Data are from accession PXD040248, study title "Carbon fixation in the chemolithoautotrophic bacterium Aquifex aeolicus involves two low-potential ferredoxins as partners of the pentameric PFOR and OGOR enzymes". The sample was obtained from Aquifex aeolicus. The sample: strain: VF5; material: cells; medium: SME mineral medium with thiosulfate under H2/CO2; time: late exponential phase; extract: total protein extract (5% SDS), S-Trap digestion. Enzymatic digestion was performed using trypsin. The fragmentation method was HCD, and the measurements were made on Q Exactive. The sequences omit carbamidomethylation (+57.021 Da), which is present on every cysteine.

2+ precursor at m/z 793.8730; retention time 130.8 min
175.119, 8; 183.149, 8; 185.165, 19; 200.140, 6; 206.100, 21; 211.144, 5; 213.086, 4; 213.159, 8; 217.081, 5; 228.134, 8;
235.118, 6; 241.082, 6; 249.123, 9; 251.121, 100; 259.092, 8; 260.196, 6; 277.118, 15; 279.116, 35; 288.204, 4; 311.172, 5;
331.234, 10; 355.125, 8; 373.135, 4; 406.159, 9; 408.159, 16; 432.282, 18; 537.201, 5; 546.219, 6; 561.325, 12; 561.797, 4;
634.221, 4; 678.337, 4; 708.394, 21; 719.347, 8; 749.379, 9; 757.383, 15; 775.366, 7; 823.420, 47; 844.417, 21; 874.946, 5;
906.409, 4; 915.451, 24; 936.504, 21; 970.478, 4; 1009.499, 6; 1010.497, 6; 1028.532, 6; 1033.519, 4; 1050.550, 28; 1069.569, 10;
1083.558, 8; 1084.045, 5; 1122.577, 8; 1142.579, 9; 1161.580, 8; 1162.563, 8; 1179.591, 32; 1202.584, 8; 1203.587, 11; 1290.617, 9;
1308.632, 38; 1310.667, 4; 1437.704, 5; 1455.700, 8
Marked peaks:
a2+ 251.121
y7+ 823.420
y11+ 1308.632
b2+ 279.116
y10+ 1179.591
y9+ 1050.550
y8+ 936.504
y6+ 708.394
y4+ 432.282
b3+ 408.159
int FE 277.118
y5+ 561.325
y3+ 331.234
int FE-CO 249.123
int FEE 406.159
y11-H2O+ 1290.617
int EE 259.092
int NL 228.134
y12+ 1455.700
int EEN-H2O 355.125
y10-NH3+ 1162.563
y12-H2O++ 719.347
y10-H2O+ 1161.580
y2+ 260.196
int NL-CO 200.140
int EE-H2O 241.082
b4+ 537.201
y9-NH3+ 1033.519
int EEN 373.135
b5-NH3+ 634.221
Ranking:
1) MFEENLDFETALK (99%)
Formula: C71H107N15O24S | Calculated monoisotopic mass: 1585.7334 Da | Intensity explained: 64% | Bonds covered: 11 of 12 | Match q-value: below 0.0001 | From protein: Homoserine dehydrogenase (thrA, O67677) | Location: 167-179 | Neutral mass: 1585.731 Da
Further peaks fit a co-eluting peptide: NPVMVHAPYLLNLASPNEELR (3+), giving y1+ 175.119, y2+ 288.204, b3+ 311.172, b6+ 678.337, b7+ 749.379, y6+ 757.383, y7+ 844.417, y8+ 915.451, b9+ 1009.499, y9+ 1028.532, b10+ 1122.577, y10+ 1142.579